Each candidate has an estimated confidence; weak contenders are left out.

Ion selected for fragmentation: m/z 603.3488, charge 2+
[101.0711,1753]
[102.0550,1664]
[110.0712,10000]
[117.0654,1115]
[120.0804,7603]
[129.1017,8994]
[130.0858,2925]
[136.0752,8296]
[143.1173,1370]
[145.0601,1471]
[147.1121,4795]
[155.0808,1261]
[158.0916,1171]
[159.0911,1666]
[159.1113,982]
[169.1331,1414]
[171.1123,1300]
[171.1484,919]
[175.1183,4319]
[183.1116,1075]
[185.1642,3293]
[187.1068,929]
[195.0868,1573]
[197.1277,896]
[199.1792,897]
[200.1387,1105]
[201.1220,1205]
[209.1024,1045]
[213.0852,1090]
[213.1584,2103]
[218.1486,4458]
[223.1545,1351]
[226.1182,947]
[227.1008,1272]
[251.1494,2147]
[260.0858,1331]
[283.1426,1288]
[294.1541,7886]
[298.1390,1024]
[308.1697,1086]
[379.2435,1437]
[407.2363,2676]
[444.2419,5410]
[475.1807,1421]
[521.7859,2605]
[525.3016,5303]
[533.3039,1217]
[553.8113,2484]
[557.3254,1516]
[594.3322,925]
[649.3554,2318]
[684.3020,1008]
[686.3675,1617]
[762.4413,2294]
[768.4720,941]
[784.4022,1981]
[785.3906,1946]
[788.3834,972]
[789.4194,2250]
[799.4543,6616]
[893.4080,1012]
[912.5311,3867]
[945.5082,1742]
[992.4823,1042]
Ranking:
1. VGHLLELPEAK (prob. 0.99)
Formula: C55H92N14O16; Matched intensity: 57%; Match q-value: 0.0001; Protein's organism: Marchantia polymorpha; Precursor neutral mass: 1204.683 Da; Stretches of unproven order: P8-E9
Peak assignments:
110.0712 imm. H
129.1017 a(2)
294.1541 b(3)
799.4543 y(7)
444.2419 y(4)
525.3016 y(9) 2+
147.1121 y(1)
218.1486 y(2)
912.5311 y(8)
130.0858 y(1)-NH3
407.2363 b(4)
553.8113 y(10) 2+
649.3554 b(6)
762.4413 b(7)
251.1494 int HL
102.0550 imm. E
686.3675 y(6)
195.0868 int GH
557.3254 y(5)
379.2435 a(4)
223.1545 int HL-CO
227.1008 int PE
201.1220 y(2)-NH3
200.1387 y(2)-H2O
308.1697 int GHL
298.1390 int PEA
594.3322 precursor-H2O 2+

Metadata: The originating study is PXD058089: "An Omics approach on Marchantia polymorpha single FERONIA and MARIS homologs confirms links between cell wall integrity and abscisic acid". The biological source of the sample is Marchantia polymorpha. Experimental condition: run type: fraction series; material: thallus with rhizoids; pooled conditions: Tak-1, Tak-2, Mpfer-1, Mpmri-1; extract: strong cation exchange fractionation; fraction: SCX fraction 8. Protease for the digest: trypsin. Recorded with HCD fragmentation (instrument: Q Exactive Plus).